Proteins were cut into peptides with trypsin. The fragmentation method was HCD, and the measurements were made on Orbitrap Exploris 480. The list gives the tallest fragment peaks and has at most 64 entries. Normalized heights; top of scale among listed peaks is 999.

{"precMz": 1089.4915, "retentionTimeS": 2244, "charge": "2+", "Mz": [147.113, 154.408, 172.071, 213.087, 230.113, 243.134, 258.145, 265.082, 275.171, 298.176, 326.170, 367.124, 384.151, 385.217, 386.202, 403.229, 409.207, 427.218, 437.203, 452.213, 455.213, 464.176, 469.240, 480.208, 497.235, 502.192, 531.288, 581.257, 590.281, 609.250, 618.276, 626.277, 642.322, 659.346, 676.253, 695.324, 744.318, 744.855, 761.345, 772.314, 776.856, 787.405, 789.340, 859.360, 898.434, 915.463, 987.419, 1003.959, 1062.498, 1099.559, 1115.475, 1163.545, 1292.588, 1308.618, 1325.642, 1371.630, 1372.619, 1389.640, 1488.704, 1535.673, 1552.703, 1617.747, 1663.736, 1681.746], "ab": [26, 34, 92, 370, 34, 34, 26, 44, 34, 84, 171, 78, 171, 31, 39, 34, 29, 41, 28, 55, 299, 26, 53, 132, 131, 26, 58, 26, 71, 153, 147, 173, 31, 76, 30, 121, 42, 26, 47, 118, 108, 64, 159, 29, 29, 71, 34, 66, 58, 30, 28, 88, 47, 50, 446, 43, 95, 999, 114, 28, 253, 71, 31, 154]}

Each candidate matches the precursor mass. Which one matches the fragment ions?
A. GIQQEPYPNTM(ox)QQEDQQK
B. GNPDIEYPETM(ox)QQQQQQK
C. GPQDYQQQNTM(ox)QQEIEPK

The answer is B. Matching the b and y ions to the spectrum gives 3 for A, 21 for B and 2 for C.

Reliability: firm, 99%
Peak annotations: 147.113 = y1, 172.071 = b2, 213.087 = internal PD, 243.134 = internal IE, 258.145 = y2-NH3, 275.171 = y2, 326.170 = internal PDI, 367.124 = b4-NH3, 384.151 = b4, 385.217 = y3-H2O, 386.202 = y3-NH3, 403.229 = y3, 455.213 = internal PDIE, 469.240 = a5, 480.208 = b5-NH3, 497.235 = b5, 531.288 = y4, 609.250 = b6-NH3, 618.276 = internal PDIEY, 626.277 = b6, 642.322 = y5-NH3, 659.346 = y5, 695.324 = y11++, 744.855 = y12-CH4SO++, 761.345 = a7, 772.314 = b7-NH3, 776.856 = y12++, 787.405 = y6, 789.340 = b7, 898.434 = y7-NH3, 915.463 = y7, 1003.959 = y16++, 1062.498 = y8, 1163.545 = y9, 1292.588 = y10, 1325.642 = y11-CH4SO, 1371.630 = y11-H2O, 1372.619 = y11-NH3, 1389.640 = y11, 1488.704 = y12-CH4SO, 1535.673 = y12-NH3, 1552.703 = y12, 1617.747 = y13-CH4SO, 1663.736 = y13-H2O, 1681.746 = y13